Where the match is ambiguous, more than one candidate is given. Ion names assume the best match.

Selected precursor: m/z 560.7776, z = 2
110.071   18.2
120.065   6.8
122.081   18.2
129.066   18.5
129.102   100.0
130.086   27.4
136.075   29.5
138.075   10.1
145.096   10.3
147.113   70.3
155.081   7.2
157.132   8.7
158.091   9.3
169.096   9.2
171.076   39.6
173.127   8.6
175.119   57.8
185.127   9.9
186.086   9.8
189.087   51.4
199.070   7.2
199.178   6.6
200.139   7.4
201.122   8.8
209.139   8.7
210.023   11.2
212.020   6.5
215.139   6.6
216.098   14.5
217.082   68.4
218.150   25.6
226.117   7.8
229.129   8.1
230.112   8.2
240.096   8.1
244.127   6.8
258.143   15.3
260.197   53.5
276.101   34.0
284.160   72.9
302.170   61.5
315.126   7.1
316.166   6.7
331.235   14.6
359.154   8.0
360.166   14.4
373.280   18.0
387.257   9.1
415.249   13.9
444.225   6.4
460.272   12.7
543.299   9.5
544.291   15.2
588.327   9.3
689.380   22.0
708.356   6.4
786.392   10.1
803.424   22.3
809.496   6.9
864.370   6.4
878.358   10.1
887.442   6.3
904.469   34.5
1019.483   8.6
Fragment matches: y1-H2O at 129.102, y1-NH3 at 130.086, y1 at 147.113, a2 at 189.087, b2-H2O at 199.070, y2-H2O at 200.139, y2-NH3 at 201.122, b2 at 217.082, y2 at 218.150, y3 at 331.235, int TQE at 359.154, y8-NH3++ at 444.225, y4 at 460.272, y5 at 588.327, y6 at 689.380, y7-NH3 at 786.392, y7 at 803.424, y8-NH3 at 887.442, y8 at 904.469, y9 at 1019.483
Sequence: TDTNTQELAK
Estimated probability: 0.99
Runners-up: none close
Calculated monoisotopic mass: 1119.5408 Da | Error: -0.1 ppm | Explained intensity: 42% | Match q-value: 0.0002 | Neutral mass: 1119.541 Da

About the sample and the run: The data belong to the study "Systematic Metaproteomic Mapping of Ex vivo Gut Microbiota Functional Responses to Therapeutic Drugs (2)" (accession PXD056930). Experimental condition: organism: human gut metagenome; material: feces (ex vivo cultured gut microbiota). Protease used: trypsin. Recorded with HCD fragmentation (instrument: Orbitrap Exploris 480).